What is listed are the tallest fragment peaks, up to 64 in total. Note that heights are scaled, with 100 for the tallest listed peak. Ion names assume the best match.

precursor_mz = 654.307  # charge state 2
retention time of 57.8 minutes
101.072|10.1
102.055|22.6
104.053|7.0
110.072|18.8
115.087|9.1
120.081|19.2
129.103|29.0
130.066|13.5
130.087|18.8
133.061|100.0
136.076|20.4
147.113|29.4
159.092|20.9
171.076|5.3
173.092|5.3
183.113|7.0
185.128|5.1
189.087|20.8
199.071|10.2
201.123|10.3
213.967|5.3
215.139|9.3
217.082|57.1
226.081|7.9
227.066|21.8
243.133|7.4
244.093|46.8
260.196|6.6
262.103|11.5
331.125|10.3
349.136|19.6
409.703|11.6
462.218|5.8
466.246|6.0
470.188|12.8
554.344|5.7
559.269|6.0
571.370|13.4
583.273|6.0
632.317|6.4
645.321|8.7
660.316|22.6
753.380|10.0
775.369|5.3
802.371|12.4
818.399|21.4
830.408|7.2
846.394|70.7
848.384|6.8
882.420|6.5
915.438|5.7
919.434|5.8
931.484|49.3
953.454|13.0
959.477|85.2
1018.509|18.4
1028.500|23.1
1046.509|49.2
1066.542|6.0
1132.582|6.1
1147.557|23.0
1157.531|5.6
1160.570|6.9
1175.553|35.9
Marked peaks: 102.055: imm. E | 104.053: imm. M | 115.087: a2 | 133.061: y1 | 159.092: imm. W | 183.113: int LS-H2O | 189.087: int SE-CO | 199.071: int SE-H2O | 201.123: int LS | 217.082: int SE | 244.093: y2-H2O | 262.103: y2 | 331.125: y3-H2O | 349.136: y3 | 462.218: y4 | 559.269: b5 | 583.273: y9²⁺ | 632.317: a6 | 660.316: b6 | 818.399: a7 | 846.394: b7 | 931.484: a8 | 959.477: b8 | 1018.509: a9 | 1028.500: b9-H2O | 1046.509: b9 | 1147.557: a10 | 1157.531: b10-H2O | 1175.553: b10
First choice: AAMRETWLSEN
Assignment confidence: 99%
Formula: C55H86N16O19S
Calculated monoisotopic mass: 1306.5976 Da
Intensity explained: 67%
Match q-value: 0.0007
Residues the ladder does not order: M3-E5

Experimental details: The sample was obtained from Mus musculus. Recorded for this sample: strain: C57BL/10J; extract: SDS lysate, MED FASP LysC and trypsin digest. Proteolytic enzyme: trypsin. Mass spectrometer: Q Exactive HF. Fragmentation method: HCD.